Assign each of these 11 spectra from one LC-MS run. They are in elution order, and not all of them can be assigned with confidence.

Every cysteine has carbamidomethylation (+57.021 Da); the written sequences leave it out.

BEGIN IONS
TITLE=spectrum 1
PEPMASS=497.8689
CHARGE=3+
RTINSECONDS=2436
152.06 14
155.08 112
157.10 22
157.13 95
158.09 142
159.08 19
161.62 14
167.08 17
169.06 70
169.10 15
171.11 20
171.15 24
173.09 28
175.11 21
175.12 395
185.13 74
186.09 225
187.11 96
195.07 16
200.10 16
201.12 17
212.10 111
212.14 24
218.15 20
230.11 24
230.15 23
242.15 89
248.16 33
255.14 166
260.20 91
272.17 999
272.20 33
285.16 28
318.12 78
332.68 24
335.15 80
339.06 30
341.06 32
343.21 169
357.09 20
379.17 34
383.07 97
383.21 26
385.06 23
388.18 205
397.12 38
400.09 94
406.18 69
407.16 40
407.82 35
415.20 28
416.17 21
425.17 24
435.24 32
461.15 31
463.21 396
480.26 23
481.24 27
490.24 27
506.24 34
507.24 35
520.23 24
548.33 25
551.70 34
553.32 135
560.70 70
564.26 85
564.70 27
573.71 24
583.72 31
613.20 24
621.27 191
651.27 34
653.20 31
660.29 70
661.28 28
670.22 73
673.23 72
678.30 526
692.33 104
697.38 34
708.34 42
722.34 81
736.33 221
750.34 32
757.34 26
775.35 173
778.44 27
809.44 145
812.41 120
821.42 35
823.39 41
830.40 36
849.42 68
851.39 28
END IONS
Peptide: not identified

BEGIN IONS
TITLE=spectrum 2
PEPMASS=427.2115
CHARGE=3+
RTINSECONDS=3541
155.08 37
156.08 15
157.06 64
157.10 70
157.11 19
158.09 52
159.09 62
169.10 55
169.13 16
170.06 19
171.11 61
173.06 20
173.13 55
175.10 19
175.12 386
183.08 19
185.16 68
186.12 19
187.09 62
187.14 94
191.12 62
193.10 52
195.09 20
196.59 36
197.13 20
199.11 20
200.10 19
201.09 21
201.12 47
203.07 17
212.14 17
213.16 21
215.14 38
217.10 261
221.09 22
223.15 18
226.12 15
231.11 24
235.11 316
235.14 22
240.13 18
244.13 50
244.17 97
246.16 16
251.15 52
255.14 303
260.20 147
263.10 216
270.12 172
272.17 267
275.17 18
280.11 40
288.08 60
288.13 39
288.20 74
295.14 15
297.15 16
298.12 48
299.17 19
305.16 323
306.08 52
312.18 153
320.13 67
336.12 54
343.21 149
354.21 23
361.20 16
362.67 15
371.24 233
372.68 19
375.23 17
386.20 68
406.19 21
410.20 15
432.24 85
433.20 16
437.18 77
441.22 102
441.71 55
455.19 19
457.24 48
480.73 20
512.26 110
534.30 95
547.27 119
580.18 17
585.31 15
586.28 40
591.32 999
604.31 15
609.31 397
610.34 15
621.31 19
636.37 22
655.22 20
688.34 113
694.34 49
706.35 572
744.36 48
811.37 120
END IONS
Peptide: DKAAAEFDGDLK
How sure: 0.85
Formula: C55H86N14O21; Share of listed intensity explained: 8%; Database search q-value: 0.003
Assigned peaks: 260.20 is y2; 547.27 is y5; 432.24 is y4; 386.20 is b4; 244.13 is b2; 694.34 is y6; 457.24 is b5; 586.28 is b6; 297.15 is b3-H2O; 226.12 is b2-H2O
Probably mixed in: FDGYVPR, 2+, precursor 427.21. Ions: 175.12 is y1; 263.10 is b2; 272.17 is y2; 371.24 is y3; 534.30 is y4; 591.32 is y5; 706.35 is y6

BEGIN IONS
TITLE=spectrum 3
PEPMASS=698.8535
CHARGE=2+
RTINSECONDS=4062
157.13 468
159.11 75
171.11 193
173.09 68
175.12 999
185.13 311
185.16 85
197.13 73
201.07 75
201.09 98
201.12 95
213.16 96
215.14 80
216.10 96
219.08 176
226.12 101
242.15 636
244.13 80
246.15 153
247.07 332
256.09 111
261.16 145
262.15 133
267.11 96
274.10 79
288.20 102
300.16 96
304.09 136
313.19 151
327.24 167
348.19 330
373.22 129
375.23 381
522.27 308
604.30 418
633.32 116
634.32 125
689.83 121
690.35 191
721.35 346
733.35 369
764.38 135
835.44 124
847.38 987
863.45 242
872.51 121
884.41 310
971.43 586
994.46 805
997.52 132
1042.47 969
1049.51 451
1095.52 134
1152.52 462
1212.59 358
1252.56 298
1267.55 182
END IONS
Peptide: YRLEAMVADSNK
How sure: 0.50
Assigned peaks: 1049.51 is b9; 348.19 is y3; 863.45 is b7; 261.16 is y2; 764.38 is b6; 689.83 is precursor-H2O^2; 633.32 is b5; 244.13 is y2-NH3
Probably mixed in: MDGTFNENDLSR, 2+, precursor 699.80. Ions: 175.12 is y1; 247.07 is b2; 262.15 is y2; 304.09 is b3; 375.23 is y3; 604.30 is y5; 733.35 is y6; 847.38 is y7; 994.46 is y8; 1152.52 is y10; 1267.55 is y11

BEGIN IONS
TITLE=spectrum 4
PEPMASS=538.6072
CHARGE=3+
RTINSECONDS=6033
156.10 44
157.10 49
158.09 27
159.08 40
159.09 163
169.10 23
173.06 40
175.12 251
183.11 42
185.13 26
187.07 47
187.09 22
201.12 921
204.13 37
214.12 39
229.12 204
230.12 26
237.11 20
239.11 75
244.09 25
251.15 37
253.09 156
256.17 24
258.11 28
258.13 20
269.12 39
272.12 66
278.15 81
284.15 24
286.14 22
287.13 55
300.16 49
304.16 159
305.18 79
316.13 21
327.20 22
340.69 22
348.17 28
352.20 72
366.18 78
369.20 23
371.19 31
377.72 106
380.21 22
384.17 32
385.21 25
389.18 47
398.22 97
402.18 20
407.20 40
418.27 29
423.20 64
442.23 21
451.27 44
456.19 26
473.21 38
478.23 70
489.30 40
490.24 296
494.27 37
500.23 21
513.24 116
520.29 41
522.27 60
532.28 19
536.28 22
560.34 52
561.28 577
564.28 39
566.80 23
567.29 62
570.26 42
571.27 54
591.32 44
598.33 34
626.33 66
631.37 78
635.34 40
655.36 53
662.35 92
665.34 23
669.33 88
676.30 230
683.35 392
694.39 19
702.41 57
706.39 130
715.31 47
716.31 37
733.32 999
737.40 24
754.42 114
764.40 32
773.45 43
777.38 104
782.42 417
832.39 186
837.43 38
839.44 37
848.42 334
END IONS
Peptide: FLHDLGVVGDAWER
How sure: 0.99
Formula: C74H108N20O21; Share of listed intensity explained: 69%; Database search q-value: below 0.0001
Assigned peaks: 733.32 is y6; 201.12 is internal-DL-CO; 561.28 is y4; 782.42 is b7; 683.35 is b6; 490.24 is y3; 175.12 is y1; 676.30 is y5; 229.12 is internal-DL; 832.39 is y7; 159.09 is Imm-W; 304.16 is y2; 253.09 is internal-HD; 513.24 is b4; 754.42 is a7; 398.22 is b3; 366.18 is internal-LHD; 626.33 is b5; 272.12 is internal-VGD; 423.20 is internal-HDLG; 287.13 is y2-NH3; 655.36 is a6; 157.10 is internal-GV; 715.31 is y6-H2O; 187.07 is internal-DA; 159.08 is internal-DA-CO; 173.06 is internal-GD; 473.21 is y3-NH3; 251.15 is internal-LH; 598.33 is a5; 764.40 is b7-H2O; 371.19 is internal-VVGD; 158.09 is y1-NH3; 230.12 is internal-DL iso1; 385.21 is internal-DLGV; 244.09 is internal-GDA; 256.17 is internal-GVV; 665.34 is b6-H2O; 380.21 is b3-H2O; 286.14 is internal-DLG; 316.13 is internal-WE; 237.11 is y3-NH3^2; 258.13 is internal-AW
Probably mixed in: THLVSPAMAAAAALTGK, 3+, precursor 537.30. Ions: 204.13 is y2; 239.11 is b2; 305.18 is y3; 352.20 is b3; 418.27 is y4; 451.27 is b4; 489.30 is y5; 560.34 is y6; 631.37 is y7; 702.41 is y8; 706.39 is b7; 773.45 is y9; 837.43 is b8

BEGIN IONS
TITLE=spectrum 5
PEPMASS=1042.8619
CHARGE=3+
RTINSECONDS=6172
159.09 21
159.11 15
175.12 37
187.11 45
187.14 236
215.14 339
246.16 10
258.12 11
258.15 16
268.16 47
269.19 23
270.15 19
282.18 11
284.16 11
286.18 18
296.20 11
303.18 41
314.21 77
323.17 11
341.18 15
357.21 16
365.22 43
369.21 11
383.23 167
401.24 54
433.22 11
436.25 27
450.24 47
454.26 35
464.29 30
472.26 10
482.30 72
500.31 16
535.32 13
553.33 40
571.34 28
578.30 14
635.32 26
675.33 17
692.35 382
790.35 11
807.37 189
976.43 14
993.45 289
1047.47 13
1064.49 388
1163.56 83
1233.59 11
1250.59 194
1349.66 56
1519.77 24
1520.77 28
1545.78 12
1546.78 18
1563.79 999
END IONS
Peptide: unidentified

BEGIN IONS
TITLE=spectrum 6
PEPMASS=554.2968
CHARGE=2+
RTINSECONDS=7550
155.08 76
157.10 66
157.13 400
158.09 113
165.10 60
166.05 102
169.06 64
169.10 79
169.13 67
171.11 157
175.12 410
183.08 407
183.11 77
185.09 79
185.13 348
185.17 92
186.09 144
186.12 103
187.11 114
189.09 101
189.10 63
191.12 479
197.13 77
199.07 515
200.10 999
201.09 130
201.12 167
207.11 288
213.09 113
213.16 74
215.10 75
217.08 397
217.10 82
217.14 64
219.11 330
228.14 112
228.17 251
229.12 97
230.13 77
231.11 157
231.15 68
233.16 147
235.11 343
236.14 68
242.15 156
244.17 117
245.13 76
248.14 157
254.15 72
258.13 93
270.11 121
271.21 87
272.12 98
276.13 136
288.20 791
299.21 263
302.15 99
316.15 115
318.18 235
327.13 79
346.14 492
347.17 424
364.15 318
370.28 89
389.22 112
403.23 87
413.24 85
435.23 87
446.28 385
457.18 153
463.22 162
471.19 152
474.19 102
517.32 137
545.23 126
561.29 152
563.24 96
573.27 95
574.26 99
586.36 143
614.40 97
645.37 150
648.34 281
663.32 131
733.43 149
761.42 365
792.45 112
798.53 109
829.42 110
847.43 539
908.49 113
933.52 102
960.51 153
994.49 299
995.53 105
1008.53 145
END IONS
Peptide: LSDFTNVRR
How sure: 0.50
Assigned peaks: 175.12 is y1; 201.12 is b2; 463.22 is b4; 316.15 is b3; 158.09 is y1-NH3; 792.45 is y6; 435.23 is a4; 183.11 is b2-H2O

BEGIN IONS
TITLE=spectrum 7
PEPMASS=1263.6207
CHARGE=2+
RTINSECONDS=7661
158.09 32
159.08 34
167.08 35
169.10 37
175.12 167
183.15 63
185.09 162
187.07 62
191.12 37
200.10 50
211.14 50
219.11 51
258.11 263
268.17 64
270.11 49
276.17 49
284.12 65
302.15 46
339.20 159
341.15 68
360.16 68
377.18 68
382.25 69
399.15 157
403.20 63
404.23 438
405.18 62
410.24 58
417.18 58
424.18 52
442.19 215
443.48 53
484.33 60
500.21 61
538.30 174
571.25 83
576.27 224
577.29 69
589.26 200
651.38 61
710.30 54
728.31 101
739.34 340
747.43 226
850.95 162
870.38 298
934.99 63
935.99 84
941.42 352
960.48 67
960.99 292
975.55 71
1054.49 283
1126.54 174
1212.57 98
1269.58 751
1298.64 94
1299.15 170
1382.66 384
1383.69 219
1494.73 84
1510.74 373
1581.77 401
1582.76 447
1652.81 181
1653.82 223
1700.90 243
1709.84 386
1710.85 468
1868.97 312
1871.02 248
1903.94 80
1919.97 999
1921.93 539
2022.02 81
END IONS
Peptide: ADAFTTPLGAAQLGSALAMYGDQTR
How sure: 0.99
Formula: C109H172N30O37S; Share of listed intensity explained: 63%; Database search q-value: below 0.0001
Assigned peaks: 1919.97 is y19; 1269.58 is y12; 1710.85 is y17 iso1; 404.23 is y3; 1581.77 is y15; 1709.84 is y17; 1382.66 is y13; 1510.74 is y14; 941.42 is y8; 739.34 is y6; 870.38 is y7; 1054.49 is y9; 258.11 is b3; 576.27 is y5; 1653.82 is y16 iso1; 1383.69 is b15-H2O; 589.26 is b6-H2O; 1652.81 is y16; 538.30 is internal-PLGAAQ; 1126.54 is b12-H2O; 175.12 is y1; 339.20 is internal-PLGA; 1212.57 is y11; 377.18 is a4; 960.48 is y19^2; 268.17 is internal-PLG; 183.15 is internal-PL-CO; 405.18 is b4; 187.07 is b2; 410.24 is internal-PLGAA; 219.11 is internal-AF; 200.10 is internal-AQ; 211.14 is internal-PL; 276.17 is y2; 191.12 is internal-AF-CO; 159.08 is a2; 158.09 is y1-NH3

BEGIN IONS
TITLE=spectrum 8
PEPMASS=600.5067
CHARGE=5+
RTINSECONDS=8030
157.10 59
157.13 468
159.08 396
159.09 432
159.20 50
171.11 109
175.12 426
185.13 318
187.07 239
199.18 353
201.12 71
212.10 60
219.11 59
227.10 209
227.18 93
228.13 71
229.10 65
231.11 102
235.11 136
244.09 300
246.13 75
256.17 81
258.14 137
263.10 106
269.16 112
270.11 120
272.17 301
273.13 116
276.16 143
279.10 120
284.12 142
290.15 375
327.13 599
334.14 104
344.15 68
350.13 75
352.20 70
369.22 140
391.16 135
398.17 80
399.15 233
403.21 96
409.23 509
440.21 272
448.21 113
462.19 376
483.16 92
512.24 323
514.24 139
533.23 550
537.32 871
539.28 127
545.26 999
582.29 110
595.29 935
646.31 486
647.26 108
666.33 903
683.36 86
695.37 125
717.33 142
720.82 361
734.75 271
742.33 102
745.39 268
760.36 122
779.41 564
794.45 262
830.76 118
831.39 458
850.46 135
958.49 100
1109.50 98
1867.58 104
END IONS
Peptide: ALAPNDLVVPEGLDFTAYDFALAGEPHR
How sure: 0.90
Formula: C137H204N34O42; Share of listed intensity explained: 35%; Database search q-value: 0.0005
Assigned peaks: 595.29 is y5; 666.33 is y6; 327.13 is internal-PND; 779.41 is y7; 409.23 is y3; 157.13 is a2; 175.12 is y1; 185.13 is b2; 440.21 is internal-PNDL; 794.45 is b8; 284.12 is internal-PEG; 850.46 is y8; 539.28 is internal-PNDLV; 695.37 is b7; 582.29 is b6; 334.14 is internal-DFA; 256.17 is b3; 398.17 is internal-APND; 350.13 is internal-AYD

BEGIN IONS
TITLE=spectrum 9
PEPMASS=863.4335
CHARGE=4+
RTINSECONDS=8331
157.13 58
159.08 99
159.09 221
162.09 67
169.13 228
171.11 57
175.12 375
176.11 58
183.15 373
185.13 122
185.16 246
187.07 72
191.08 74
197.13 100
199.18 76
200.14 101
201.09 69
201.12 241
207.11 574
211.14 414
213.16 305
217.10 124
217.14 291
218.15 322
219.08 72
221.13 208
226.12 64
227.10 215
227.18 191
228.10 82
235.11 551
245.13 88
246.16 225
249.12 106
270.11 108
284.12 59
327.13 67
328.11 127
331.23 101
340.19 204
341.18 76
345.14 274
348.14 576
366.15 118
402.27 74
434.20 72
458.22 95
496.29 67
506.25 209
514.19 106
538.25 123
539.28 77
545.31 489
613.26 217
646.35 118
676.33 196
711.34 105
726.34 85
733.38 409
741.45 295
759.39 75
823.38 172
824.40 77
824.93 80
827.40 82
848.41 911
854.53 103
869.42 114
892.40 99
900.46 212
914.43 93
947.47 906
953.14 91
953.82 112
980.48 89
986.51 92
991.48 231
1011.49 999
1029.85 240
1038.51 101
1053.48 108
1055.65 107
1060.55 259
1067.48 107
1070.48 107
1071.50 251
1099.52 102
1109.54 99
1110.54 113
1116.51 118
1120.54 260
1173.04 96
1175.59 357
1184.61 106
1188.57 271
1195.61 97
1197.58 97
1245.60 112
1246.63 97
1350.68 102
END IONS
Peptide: FSMLDGTPILHYMGCSTFSNHTVLPEIALAK
How sure: 0.90
Formula: C155H240N38O45S3; Share of listed intensity explained: 23%; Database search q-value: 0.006
Assigned peaks: 348.14 is b3-H2O; 207.11 is a2; 235.11 is b2; 218.15 is y2; 741.45 is y7; 1188.57 is y21^2; 201.12 is y2-NH3; 991.48 is y27^3; 900.46 is y24^3; 340.19 is internal-LPE; 217.10 is b2-H2O; 366.15 is b3; 854.53 is y8; 331.23 is y3; 200.14 is y2-H2O; 1038.51 is y19^2; 953.14 is y26^3; 402.27 is y4
Probably mixed in: VLAEPRPDMPDEALLAVFSQAAIPSSPYAYAR, 4+, precursor 862.19. Ions: 175.12 is y1; 213.16 is b2; 246.16 is y2; 827.40 is y7; 914.43 is y8; 1011.49 is y9; 1195.61 is y11

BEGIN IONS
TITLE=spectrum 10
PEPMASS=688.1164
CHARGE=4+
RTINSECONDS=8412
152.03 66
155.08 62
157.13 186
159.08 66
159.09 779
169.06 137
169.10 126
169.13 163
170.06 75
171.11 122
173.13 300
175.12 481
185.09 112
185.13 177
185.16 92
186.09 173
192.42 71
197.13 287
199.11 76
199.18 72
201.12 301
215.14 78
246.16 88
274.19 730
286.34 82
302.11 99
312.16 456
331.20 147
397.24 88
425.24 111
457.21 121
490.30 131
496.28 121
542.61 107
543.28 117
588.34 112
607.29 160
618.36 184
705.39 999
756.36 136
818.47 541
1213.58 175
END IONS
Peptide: LSPVDIAGLDKWEAYTTAISQTLTR
How sure: 0.90
Formula: C123H197N31O40; Share of listed intensity explained: 64%; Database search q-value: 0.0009
Assigned peaks: 705.39 is y6; 159.09 is Imm-W; 818.47 is y7; 175.12 is y1; 312.16 is internal-PVD; 201.12 is b2; 173.13 is a2; 197.13 is internal-PV; 157.13 is internal-IA-CO; 618.36 is y5; 185.13 is internal-IA; 169.13 is internal-PV-CO; 490.30 is y4; 171.11 is internal-GL; 496.28 is internal-PVDIA; 185.09 is internal-SP; 425.24 is internal-PVDI; 397.24 is b4; 215.14 is internal-TL

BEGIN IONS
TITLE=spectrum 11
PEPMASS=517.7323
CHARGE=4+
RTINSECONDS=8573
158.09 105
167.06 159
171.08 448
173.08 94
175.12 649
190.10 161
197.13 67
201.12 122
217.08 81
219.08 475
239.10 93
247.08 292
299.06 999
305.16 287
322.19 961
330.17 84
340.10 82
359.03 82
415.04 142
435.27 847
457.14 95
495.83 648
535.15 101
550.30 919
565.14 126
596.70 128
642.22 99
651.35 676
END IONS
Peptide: none found

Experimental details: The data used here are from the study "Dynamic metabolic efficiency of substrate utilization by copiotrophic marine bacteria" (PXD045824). Species listed for the study: Alteromonas macleodii and Ruegeria pomeroyi DSS-3. The sample: strain: DSS-3; material: cells; medium: acetate. Protein digestion was performed with trypsin. The data come from Orbitrap Fusion.